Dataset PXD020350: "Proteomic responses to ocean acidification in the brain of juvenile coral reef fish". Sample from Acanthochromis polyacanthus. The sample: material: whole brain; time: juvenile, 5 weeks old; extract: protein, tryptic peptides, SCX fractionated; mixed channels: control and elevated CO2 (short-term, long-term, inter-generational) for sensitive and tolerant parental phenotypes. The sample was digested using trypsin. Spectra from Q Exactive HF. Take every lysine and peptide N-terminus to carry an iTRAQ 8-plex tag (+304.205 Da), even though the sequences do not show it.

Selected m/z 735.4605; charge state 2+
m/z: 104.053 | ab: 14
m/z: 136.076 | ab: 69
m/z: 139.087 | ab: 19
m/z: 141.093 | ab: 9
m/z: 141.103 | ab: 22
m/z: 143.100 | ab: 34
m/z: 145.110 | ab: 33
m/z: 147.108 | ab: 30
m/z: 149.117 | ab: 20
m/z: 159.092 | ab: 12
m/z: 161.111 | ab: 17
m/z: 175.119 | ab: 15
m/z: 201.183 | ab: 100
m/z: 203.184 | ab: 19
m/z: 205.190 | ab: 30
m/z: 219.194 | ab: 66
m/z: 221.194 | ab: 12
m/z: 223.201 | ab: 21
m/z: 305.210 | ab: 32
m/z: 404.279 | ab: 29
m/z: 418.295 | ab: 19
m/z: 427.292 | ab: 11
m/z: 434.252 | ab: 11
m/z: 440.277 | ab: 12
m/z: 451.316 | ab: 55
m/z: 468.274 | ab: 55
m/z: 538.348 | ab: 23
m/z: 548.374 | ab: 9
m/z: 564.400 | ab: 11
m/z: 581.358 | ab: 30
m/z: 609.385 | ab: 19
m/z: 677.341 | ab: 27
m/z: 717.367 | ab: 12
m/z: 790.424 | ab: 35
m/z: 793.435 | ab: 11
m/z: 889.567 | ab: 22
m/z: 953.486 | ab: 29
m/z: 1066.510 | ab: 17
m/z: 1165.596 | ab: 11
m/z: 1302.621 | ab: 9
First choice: YLPDIIK
Confidence: confident, 99%
Alternative assignments: none
Molecular formula: C56[13C]14H116N14[15N]2O17
Monoisotopic mass: 1468.9115 Da
Backbone bonds with an ion: 5 of 6
From protein: Protein phosphatase 1G (A0A3Q1FMG2)
Residues: 71-77
Observed mass: 1468.906 Da
Ions assigned: 136.08 -> immonium Y, 305.21 -> cleaved tag, 440.28 -> a(1), 451.32 -> y(1), 468.27 -> b(1), 564.40 -> y(2), 581.36 -> b(2), 793.44 -> b(4), 889.57 -> y(5)